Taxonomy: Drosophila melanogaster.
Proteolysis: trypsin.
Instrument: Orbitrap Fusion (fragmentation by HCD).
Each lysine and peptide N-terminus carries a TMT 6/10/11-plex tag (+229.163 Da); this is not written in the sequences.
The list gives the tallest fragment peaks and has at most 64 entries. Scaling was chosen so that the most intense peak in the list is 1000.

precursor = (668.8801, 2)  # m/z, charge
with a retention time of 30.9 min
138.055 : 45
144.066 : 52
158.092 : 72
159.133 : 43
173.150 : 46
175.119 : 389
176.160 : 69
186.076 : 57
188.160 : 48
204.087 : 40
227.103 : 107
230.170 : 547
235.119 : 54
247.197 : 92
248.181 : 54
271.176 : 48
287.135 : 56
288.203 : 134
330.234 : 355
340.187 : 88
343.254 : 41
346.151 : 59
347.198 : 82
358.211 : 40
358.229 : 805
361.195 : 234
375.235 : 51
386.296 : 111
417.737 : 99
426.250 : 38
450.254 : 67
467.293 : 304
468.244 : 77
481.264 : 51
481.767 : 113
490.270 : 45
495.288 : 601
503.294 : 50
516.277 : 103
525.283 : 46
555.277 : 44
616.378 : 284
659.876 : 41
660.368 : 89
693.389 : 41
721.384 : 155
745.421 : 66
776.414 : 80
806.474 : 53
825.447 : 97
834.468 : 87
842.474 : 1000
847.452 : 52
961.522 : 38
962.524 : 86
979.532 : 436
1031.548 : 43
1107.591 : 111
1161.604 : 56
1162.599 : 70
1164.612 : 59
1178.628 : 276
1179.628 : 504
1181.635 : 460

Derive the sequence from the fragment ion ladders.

With m/z 668.8801 and charge 2+, the precursor has a neutral mass of 1335.746 Da.

y ladder (C-terminus first), start = water + proton (19.018):
y1 175.119: +156.101 = R
y2 288.203: +113.084 = L/I
y3 375.235: +87.032 = S
y4 503.294: +128.059 = Q
y5 616.378: +113.084 = L/I
y6 745.421: +129.043 = E
y7 842.474: +97.053 = P
y8 979.532: +137.058 = H
Interval from the last y ion to the full peptide (MH+): 357.22 = Q with the terminal +229.16

b ions read from the N-terminal end; the starting point is a proton (1.007):
b1 358.229: +357.222 = Q with the terminal +229.16
b2 495.288: +137.059 = H
b4 721.384: +226.096 = possibly E + P (order not shown)
b5 834.468: +113.084 = L/I
b6 962.524: +128.056 = Q
From: last b ion; to: whole peptide (MH+ - H2O); difference: 356.22 = a gap that this step does not resolve

Matched peptide: QHPELQSLR. Calculated mass: 1335.746 Da. Caveat: nothing in these steps tells L from I.

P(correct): 0.99
Peak identities:
175.119	y1 +R
288.203	y2 +L
375.235	y3 +S
503.294	y4 +Q
616.378	y5 +L
745.421	y6 +E
842.474	y7 +P
979.532	y8 +H
490.270	y8^2
358.229	b1 +Q
495.288	b2 +H
721.384	b4 +PE
361.195	b4^2
834.468	b5 +L
417.737	b5^2
962.524	b6 +Q
481.767	b6^2
525.283	b7^2 +S
158.092	y1-NH3
271.176	y2-NH3
358.211	y3-NH3
825.447	y7-NH3
961.522	y8-H2O
481.264	y8-H2O^2
1031.548	b7-H2O
516.277	b7-H2O^2
330.234	a1
467.293	a2
693.389	a4
806.474	a5
659.876	parent-H2O^2
660.368	parent-NH3^2
227.103	internal PE
235.119	internal HP
340.187	internal PEL
468.244	internal PELQ
555.277	internal PELQS
230.170	cleaved tag